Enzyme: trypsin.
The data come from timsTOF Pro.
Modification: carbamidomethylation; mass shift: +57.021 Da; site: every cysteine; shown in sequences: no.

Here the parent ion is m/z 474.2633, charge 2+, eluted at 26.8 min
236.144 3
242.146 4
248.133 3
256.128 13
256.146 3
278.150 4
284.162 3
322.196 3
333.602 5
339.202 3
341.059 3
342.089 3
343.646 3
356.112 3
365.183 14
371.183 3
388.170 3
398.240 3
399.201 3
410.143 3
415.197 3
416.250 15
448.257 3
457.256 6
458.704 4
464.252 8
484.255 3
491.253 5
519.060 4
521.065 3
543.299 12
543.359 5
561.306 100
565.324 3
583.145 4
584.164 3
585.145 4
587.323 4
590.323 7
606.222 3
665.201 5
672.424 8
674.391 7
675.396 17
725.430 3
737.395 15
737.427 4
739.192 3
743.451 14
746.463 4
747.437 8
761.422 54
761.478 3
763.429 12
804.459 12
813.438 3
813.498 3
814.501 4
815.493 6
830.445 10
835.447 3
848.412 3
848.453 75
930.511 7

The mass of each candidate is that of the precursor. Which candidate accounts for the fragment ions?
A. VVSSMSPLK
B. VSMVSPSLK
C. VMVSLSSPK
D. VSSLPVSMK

D. Count the b and y ions that match: 1 for A, 2 for B, 1 for C and 7 for D.

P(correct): 99%
Identified fragments:
* 256.128 = b3-H2O
* 278.150 = y2
* 284.162 = internal PVS
* 365.183 = y3
* 415.197 = internal PVSM
* 464.252 = y4
* 543.299 = y5-H2O
* 561.306 = y5
* 674.391 = y6
* 761.422 = y7
* 830.445 = y8-H2O
* 848.453 = y8